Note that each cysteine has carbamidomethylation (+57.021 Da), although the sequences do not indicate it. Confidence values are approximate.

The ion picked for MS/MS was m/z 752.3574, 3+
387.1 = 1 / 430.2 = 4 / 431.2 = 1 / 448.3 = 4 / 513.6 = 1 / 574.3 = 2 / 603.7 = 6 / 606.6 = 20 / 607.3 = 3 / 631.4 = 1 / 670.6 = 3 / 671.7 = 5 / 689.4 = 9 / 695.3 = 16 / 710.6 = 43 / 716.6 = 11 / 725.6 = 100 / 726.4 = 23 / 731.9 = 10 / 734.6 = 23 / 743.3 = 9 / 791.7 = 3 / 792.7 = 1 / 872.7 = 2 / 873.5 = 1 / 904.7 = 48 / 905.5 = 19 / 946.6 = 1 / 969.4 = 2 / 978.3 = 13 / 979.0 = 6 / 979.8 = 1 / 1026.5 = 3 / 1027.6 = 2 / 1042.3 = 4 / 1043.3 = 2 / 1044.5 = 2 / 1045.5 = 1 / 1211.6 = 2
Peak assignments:
1211.6	y9+
606.6	y9++
670.6	y11++
734.6	y12++
791.7	y14++
904.7	y16++
978.3	y17++
1042.3	y18++
695.3	y18+++
1044.5	b11+
725.6	y12-H2O++
430.2	b4-H2O+
1026.5	b11-H2O+
689.4	y5-H2O+ or y18-H2O+++
431.2	b4-H2O+ M+1
1027.6	b11-H2O+ M+1
1045.5	b11+ M+1
Suggested sequence: ATQM[Oxidation]PEGGQGAPPM[Oxidation]YQLYKR, probability 90%
Calculated monoisotopic mass: 2254.0511 Da
Error: -0.3 ppm
Share of listed intensity explained: 62%
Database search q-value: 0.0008
Protein: DNA-dependent protein kinase catalytic subunit (PRKDC, P78527)
Residues: 945-964
Protein's organism: Homo sapiens

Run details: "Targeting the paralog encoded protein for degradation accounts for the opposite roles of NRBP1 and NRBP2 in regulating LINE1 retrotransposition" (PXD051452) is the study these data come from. The origin of the sample is Homo sapiens. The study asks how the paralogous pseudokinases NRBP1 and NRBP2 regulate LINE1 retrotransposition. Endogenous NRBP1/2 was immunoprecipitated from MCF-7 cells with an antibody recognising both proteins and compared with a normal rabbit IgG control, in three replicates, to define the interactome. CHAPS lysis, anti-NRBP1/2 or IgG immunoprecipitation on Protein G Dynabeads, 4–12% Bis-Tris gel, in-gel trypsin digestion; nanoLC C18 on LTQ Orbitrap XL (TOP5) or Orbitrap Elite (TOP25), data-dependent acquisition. Experimental condition: strain: MCF-7; material: cells; extract: immunoprecipitate, in-gel trypsin digest. The proteins were cleaved with trypsin. MS2 resolution: low (0.5 m/z tolerance).